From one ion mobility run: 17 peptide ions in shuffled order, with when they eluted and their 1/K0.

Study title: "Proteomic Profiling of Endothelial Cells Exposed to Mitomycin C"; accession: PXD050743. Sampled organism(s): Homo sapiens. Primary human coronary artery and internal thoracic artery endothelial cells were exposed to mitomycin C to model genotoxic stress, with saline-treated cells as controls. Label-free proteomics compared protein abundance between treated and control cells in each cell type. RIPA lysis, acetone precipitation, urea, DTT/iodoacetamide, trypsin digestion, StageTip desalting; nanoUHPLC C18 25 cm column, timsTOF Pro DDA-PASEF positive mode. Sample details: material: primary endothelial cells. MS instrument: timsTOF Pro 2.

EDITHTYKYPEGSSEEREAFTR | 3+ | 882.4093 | 18.8 min | 1.030
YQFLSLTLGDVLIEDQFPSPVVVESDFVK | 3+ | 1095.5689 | 63.9 min | 1.129
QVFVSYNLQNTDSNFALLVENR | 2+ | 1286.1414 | 55.7 min | 1.337
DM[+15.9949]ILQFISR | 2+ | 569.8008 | 43.1 min | 0.882
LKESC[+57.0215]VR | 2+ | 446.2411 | 6.0 min | 0.824
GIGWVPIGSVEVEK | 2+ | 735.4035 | 53.1 min | 1.015
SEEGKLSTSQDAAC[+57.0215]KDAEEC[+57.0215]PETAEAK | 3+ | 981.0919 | 11.6 min | 1.078
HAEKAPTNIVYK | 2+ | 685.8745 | 10.3 min | 1.014
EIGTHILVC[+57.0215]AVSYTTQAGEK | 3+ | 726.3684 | 42.2 min | 0.980
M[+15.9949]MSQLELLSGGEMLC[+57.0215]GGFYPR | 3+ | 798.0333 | 58.0 min | 1.075
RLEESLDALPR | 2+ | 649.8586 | 24.5 min | 0.975
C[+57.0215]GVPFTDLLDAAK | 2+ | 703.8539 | 53.2 min | 1.023
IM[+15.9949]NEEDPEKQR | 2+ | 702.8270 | 6.5 min | 0.989
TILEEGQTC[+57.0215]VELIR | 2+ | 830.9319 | 39.0 min | 1.088
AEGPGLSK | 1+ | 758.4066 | 7.7 min | 1.018
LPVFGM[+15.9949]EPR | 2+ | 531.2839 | 27.4 min | 0.881
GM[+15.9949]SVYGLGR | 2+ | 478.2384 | 15.7 min | 0.844